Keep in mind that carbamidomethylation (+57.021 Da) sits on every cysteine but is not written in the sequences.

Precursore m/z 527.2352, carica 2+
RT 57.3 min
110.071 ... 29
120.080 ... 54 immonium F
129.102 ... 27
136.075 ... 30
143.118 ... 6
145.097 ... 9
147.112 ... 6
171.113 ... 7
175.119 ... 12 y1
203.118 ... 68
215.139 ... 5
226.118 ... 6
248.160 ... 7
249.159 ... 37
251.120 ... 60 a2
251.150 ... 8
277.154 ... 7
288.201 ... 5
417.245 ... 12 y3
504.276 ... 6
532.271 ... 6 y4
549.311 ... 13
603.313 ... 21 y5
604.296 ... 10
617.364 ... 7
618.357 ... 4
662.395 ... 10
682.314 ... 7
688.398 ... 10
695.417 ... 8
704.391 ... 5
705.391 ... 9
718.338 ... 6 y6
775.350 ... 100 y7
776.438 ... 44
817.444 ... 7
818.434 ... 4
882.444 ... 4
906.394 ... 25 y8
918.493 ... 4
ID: FMGDADLER (confident)
Elemental formula: C44H68N12O16S; Theoretical neutral mass: 1052.4597 Da; Precursor mass error: -3.6 ppm; Share of listed intensity explained: 42%; Backbone bonds with an ion: 7 of 8; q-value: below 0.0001; Taxon: Cricetulus griseus; Residues whose order the peaks leave open: L7-E8
Probable co-eluting peptide: HLAGLGLTEAIDKNK [z=3] - y1 147.112, b2 251.150, y4 504.276, b6 549.311, y5 617.364, b7 662.395, y6 688.398, y7 817.444, y8 918.493

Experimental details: The sample analysed here came from Cricetulus griseus. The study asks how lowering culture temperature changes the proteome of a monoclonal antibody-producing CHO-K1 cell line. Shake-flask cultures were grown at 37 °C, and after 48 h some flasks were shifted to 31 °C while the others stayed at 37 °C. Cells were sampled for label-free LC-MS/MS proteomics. The sample: strain: CHO-K1 (monoclonal antibody producing); material: cells; medium: SFM-II; treatment: temperature shift to 31 °C. enzyme=trypsin. Data were collected with HCD fragmentation on Orbitrap Eclipse.